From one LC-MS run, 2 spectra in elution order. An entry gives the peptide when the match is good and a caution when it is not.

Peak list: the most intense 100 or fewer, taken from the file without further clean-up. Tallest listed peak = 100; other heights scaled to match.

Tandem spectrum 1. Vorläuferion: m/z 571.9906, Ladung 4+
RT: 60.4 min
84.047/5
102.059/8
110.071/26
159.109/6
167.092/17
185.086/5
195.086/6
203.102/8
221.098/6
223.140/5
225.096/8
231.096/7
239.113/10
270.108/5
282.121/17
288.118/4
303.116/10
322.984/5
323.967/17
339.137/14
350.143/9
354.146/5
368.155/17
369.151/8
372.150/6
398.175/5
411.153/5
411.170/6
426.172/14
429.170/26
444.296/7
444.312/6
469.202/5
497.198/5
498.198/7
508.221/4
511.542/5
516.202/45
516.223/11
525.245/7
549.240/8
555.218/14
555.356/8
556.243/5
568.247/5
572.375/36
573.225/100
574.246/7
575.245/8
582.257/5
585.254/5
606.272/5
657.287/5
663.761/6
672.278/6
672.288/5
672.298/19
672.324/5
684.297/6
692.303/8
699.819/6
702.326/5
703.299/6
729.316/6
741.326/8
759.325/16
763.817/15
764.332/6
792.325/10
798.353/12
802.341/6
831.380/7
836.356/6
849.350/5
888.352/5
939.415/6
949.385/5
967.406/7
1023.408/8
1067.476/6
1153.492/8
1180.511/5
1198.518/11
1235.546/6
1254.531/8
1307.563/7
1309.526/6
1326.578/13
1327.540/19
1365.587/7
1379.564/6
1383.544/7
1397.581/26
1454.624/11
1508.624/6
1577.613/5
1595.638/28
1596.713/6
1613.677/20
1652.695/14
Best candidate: TEHTHSH[+57.0215]HTEEAESVGSHSE [speculative]; alternatively TEHTHSHHTEEAESVGSH[+57.0215]SE [speculative]; alternatively TEHTHSHH[+57.0215]TEEAESVGSHSE [speculative]; alternatively TEHTH[+57.0215]SHHTEEAESVGSHSE [speculative]
Interpreted peaks (top candidate):
516.202: y5
110.071: imm H
282.121: GSH internal
368.155: b3
1652.695: b14-18
516.223: y10^2+
1454.624: b12
792.325: b13^2+
350.143: b3-18
102.059: imm E
203.102: a2
1254.531: b10
369.151: GSHS internal
692.303: b11^2+
831.380: y8
498.198: y5-18
231.096: b2
1365.587: b11-18
1383.544: b11
372.150: y3
684.297: b18^3+
221.098: y4-18^2+
699.819: y13^2+
556.243: HSH[+57.0215]H internal
606.272: b5
702.326: y7
84.047: imm E-18
354.146: y3-18
497.198: HTEE internal
270.108: AES-18 internal
469.202: b4
288.118: AES internal

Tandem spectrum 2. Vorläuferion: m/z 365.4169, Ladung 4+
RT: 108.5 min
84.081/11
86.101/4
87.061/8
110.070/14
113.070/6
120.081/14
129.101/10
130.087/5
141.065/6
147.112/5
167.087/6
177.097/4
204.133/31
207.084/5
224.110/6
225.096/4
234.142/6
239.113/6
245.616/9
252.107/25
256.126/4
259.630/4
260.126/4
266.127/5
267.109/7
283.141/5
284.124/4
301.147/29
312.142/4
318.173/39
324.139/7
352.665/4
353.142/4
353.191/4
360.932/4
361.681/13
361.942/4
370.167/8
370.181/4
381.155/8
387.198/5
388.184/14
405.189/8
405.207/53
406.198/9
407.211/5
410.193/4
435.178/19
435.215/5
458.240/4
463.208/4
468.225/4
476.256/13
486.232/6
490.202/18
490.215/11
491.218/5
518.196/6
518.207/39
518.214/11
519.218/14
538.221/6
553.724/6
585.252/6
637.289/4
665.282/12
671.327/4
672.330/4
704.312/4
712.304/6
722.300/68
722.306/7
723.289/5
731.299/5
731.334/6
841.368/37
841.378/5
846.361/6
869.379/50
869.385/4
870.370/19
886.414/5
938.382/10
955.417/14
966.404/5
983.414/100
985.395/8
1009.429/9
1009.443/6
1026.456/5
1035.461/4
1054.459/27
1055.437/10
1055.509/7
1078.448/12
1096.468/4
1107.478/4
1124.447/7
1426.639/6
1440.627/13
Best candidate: [+57.0215]-HEGHFGFNASNGK [tentative]; alternatively HEGH[+57.0215]FGFNASNGK [speculative]; alternatively H[+57.0215]EGHFGFNASNGK [speculative]
Interpreted peaks (top candidate):
983.414: b8
722.300: b6
405.207: y4
869.379: b7
318.173: y3
204.133: y2
301.147: y3-17
1054.459: b9
870.370: b7 M+1
435.178: b7^2+
519.218: b9-17^2+
388.184: y4-17
955.417: a8
110.070: imm H
120.081: imm F
476.256: y5
665.282: b5
84.081: imm K-17
490.215: a4
518.214: b4
129.101: y1-18
381.155: b3
1124.447: b10-17
324.139: b2
167.087: a1
130.087: y1-17
147.112: y1
1026.456: a9
966.404: b8-17
841.378: a7
491.218: a4 M+1
387.198: y4-18
704.312: b6-18
637.289: a5
458.240: y5-18

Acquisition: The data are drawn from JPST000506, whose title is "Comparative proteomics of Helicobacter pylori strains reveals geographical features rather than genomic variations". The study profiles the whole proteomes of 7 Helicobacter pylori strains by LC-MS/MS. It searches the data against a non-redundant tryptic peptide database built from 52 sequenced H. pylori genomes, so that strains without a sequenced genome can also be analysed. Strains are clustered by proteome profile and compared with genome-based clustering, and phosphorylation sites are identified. Recorded for this sample: organism: Helicobacter pylori. Protein cleavage by trypsin.